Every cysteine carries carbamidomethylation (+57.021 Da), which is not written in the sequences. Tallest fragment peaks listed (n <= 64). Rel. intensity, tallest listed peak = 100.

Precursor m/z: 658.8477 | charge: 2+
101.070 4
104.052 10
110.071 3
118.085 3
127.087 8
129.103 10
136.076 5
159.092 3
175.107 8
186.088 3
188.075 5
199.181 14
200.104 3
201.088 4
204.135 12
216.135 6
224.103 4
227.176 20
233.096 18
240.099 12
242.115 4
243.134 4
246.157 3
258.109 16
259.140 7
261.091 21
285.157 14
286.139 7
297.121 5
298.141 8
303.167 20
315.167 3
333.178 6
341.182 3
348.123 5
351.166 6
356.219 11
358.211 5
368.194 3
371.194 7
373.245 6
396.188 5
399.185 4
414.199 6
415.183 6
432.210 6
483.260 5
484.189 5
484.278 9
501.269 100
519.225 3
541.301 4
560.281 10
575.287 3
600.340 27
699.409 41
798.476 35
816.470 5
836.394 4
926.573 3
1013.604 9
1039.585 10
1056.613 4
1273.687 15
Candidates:
1. MESK[Carbamyl]VVVPAEGK | 0.90
Modifications: carbamylation on K4; Elemental formula: C56H97N15O19S; Theoretical neutral mass: 1315.6806 Da; Error: +0.2 ppm; Bonds covered: 8 of 11; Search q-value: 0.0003
Peak assignments:
101.070 4 none
104.052 10 imm. M
110.071 3 none
118.085 3 none
127.087 8 none
129.103 10 y1-18
136.076 5 none
159.092 3 none
175.107 8 none
186.088 3 none
188.075 5 none
199.181 14 none
200.104 3 none
201.088 4 AE internal
204.135 12 y2
216.135 6 none
224.103 4 none
227.176 20 none
233.096 18 a2
240.099 12 AEG-18 internal
242.115 4 none
243.134 4 none
246.157 3 none
258.109 16 AEG internal
259.140 7 SK[Carbamyl] internal
261.091 21 b2
285.157 14 none
286.139 7 none
297.121 5 none
298.141 8 PAE internal
303.167 20 none
315.167 3 y3-18
333.178 6 y3
341.182 3 none
348.123 5 b3
351.166 6 none
356.219 11 none
358.211 5 SK[Carbamyl]V internal
368.194 3 none
371.194 7 none
373.245 6 none
396.188 5 none
399.185 4 none
414.199 6 none
415.183 6 none
432.210 6 none
483.260 5 y5-18
484.189 5 none
484.278 9 none
501.269 100 y5
519.225 3 b4
541.301 4 none
560.281 10 none
575.287 3 none
600.340 27 y6
699.409 41 y7
798.476 35 y8
816.470 5 none
836.394 4 none
926.573 3 none
1013.604 9 none
1039.585 10 y10-17
1056.613 4 y10
1273.687 15 none

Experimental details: Organism of origin: Enterobacter cloacae. Experimental condition: strain: ATCC 23355; material: cell lysate; extract: streptavidin enrichment of click-labelled proteins. Proteins were cut into peptides with trypsin. The peptides were measured on Q Exactive Plus. Fragments with a clear isotope pattern were recalculated as singly charged ions.